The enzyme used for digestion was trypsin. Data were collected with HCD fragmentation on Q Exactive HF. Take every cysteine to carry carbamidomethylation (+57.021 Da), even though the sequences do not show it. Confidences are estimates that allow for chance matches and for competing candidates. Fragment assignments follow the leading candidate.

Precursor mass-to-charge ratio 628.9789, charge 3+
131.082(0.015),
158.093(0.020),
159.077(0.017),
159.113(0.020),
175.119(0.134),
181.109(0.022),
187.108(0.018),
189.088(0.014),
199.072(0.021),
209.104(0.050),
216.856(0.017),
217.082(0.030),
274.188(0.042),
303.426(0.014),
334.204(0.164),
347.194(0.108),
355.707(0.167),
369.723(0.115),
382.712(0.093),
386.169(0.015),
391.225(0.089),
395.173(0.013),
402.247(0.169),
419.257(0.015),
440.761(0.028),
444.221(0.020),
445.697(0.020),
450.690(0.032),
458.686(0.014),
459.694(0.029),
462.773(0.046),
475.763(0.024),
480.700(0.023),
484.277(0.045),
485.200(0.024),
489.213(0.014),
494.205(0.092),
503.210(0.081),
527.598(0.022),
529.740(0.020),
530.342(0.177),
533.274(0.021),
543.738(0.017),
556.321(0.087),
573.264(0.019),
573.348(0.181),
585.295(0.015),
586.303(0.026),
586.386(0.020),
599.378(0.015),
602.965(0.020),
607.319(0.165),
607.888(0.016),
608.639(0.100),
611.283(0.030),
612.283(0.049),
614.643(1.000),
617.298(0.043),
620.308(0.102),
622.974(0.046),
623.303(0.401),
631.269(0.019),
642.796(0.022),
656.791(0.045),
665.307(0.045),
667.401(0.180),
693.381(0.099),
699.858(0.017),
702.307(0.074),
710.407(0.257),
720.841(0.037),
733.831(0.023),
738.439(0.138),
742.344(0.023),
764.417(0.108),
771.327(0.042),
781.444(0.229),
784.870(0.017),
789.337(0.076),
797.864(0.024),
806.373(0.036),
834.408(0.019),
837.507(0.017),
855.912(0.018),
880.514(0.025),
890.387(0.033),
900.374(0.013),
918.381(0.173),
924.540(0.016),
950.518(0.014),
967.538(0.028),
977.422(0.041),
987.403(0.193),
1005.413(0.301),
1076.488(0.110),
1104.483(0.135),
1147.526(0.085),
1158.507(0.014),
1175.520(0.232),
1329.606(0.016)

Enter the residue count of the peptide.
The peptide has 16 residues.

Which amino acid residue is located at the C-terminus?
R = arginine.

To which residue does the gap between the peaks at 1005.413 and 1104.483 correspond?
Gap of 99.070 observed, consistent with residue mass 99.068 for valine (V).

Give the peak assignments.
175.12	y1
274.19	y2
402.25	y3
573.35	y4
710.41	y5
355.71	y5^2
781.44	y6
391.23	y6^2
880.51	y7
440.76	y7^2
967.54	y8
484.28	y8^2
533.27	y13^3
159.08	b2
444.22	b4
573.26	b5
702.31	b6
789.34	b7
395.17	b7^2
918.38	b8
459.69	b8^2
1005.41	b9
503.21	b9^2
1104.48	b10
1175.52	b11
656.79	b12^2
742.34	b13^2
806.37	b14^2
855.91	b15^2
158.09	y1-NH3
556.32	y4-NH3
693.38	y5-NH3
347.19	y5-NH3^2
764.42	y6-NH3
382.71	y6-NH3^2
950.52	y8-NH3
475.76	y8-NH3^2
771.33	b7-H2O
386.17	b7-H2O^2
900.37	b8-H2O
450.69	b8-H2O^2
987.40	b9-H2O
494.21	b9-H2O^2
543.74	b10-H2O^2
733.83	b13-NH3^2
797.86	b14-NH3^2
131.08	a2
890.39	a8
977.42	a9
1076.49	a10
1147.53	a11
622.97	parent-H2O^3
623.30	parent-NH3^3
159.11	internal SV-CO
181.11	internal AH-CO
187.11	internal SV
189.09	internal SE-CO
199.07	internal SE-H2O
209.10	internal AH
217.08	internal SE

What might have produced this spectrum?
#1 ASEREESESVAHK(carb)QVR | 0.90